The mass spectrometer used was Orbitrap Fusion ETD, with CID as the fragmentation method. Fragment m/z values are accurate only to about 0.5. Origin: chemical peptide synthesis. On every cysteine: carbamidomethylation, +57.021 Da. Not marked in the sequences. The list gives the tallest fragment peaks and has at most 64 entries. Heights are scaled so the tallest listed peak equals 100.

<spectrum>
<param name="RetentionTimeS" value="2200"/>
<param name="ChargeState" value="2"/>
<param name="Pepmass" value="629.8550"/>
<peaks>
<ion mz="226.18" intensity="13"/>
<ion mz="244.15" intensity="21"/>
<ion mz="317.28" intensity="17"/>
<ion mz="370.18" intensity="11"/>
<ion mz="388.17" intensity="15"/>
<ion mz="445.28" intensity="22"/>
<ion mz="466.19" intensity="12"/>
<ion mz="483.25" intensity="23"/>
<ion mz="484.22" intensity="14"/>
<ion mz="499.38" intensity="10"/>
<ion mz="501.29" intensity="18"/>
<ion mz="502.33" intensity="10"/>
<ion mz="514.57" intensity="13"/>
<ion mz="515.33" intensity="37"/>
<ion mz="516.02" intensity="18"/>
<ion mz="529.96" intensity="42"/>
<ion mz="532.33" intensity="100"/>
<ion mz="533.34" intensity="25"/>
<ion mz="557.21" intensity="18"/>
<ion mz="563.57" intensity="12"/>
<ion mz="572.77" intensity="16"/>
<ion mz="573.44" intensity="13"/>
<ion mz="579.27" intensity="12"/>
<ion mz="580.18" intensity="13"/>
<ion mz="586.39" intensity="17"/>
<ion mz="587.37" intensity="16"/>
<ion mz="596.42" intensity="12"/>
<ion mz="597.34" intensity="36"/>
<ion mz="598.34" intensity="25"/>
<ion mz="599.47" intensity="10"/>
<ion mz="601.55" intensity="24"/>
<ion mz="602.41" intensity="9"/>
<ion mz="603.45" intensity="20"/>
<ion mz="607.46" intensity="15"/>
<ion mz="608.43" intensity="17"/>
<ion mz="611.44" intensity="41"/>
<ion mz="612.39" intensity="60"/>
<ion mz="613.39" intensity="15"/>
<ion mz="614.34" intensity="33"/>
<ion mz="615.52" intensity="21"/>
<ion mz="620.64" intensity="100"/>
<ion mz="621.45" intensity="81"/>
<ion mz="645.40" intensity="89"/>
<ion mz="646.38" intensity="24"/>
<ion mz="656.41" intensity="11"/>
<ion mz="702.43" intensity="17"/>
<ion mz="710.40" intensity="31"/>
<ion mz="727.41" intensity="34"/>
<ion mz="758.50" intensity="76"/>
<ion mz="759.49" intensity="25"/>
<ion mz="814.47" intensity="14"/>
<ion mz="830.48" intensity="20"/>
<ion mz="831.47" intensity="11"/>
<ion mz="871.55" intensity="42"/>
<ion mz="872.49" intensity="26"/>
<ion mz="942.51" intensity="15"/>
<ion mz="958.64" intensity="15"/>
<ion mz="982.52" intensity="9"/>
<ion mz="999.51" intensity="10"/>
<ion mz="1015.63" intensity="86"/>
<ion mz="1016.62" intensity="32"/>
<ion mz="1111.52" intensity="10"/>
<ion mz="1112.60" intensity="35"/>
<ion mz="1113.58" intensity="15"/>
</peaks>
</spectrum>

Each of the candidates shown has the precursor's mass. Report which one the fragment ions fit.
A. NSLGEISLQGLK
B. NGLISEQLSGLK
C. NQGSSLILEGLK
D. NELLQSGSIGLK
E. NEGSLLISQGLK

Answer: E
How many b and y ions does each candidate match? 11 for A, 8 for B, 8 for C, 8 for D and 18 for E.

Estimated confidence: 99%
Labelled peaks: 226.18 b2-H2O | 244.15 b2 | 317.28 y3 | 370.18 b4-H2O | 388.17 b4 | 445.28 y4 | 483.25 b5-H2O | 501.29 b5 | 515.33 y5-NH3 | 532.33 y5 | 533.34 y5 iso1 | 597.34 b6-NH3 | 614.34 b6 | 620.64 parent-H2O++ | 645.40 y6 | 646.38 y6 iso1 | 710.40 b7-NH3 | 727.41 b7 | 758.50 y7 | 759.49 y7 iso1 | 814.47 b8 | 871.55 y8 | 872.49 y8 iso1 | 942.51 b9 | 958.64 y9 | 982.52 b10-NH3 | 999.51 b10 | 1015.63 y10 | 1016.62 y10 iso1 | 1112.60 b11 | 1113.58 b11 iso1